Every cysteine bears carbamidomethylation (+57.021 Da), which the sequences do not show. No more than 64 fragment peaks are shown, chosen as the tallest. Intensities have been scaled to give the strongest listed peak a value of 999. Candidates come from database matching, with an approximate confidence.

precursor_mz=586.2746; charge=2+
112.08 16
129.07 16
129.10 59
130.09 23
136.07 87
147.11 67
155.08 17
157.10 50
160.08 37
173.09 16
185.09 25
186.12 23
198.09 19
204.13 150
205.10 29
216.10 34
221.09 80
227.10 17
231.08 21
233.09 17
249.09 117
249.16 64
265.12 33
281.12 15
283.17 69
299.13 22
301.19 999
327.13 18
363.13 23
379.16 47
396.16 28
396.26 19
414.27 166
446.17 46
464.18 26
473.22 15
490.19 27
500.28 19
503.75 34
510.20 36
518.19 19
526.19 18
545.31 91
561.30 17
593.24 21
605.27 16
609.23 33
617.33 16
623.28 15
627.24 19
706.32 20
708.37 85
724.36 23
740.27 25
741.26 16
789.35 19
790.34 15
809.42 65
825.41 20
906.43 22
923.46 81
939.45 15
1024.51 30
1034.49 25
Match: M(ox)TNTYMLPGK, confident, 99%
Calculated mass: 1170.5413 Da
Precursor error: -5.7 ppm
Bonds covered: 9 of 9
Precursor neutral mass: 1170.535 Da
Order not fixed by the main ion series: none
Fragment matches:
ion	m/z
y3	301.19
y4	414.27
y2	204.13
b2	249.09
y5	545.31
Y immonium	136.07
y6	708.37
y8	923.46
a2	221.09
y3-H2O	283.17
y1	147.11
y7	809.42
y1-H2O	129.10
NTY internal	379.16
b4-H2O	446.17
NTYM internal	510.20
TN internal	216.10
y9-H2O 2+	503.75
b5-H2O	609.23
TY internal	265.12
y9	1024.51
TYM internal	396.16
b4	464.18
b2-CH4SO	185.09
b6-H2O	740.27
y2-H2O	186.12
y1-NH3	130.09
b3	363.13
y8-NH3	906.43
b3-CH4SO	299.13
b2-H2O	231.08
b5	627.24
TN-H2O internal	198.09
y4-H2O	396.26
PG internal	155.08
b6-NH3	741.26

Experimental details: Proteolysis: trypsin. For these measurements the instrument was Orbitrap Fusion Lumos and fragmentation was done by HCD.